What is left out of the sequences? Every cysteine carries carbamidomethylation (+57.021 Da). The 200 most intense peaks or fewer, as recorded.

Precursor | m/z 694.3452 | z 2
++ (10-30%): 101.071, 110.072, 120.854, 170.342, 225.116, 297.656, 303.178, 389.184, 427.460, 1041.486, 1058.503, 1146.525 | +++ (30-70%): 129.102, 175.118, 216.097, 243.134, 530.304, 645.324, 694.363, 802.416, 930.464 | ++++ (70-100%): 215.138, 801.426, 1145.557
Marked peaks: 175.118 y1 +R, 303.178 y2 +Q, 530.304 y4 +NI, 645.324 y5 +D, 801.426 y7 +GV, 930.464 y8 +E, 1145.557 y10 +SQ, 243.134 b2 +IE, 1041.486 y9-NH3, 215.138 a2, 216.097 int. SQ, 101.071 imm. Q
Peptide call: IESQEGVDNIQR
Confidence in the match: high, 99%
Not ruled out: n/a
Molecular formula: C56H94N18O23
Calculated monoisotopic mass: 1386.6739 Da
Precursor mass error: +1.4 ppm
Backbone bonds with an ion: 7 of 11
Protein match: Pyruvate kinase (pyk, E6MFV3)
Location: 225-236
Precursor neutral mass: 1386.676 Da

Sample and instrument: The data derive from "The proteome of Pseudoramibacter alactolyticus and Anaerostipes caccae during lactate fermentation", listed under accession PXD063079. The study's record names Anaerostipes caccae and Pseudoramibacter alactolyticus. Sample details: material: cells; time: mid-exponential phase. Cleaved with trypsin. Which instrument and fragmentation? Q Exactive and HCD.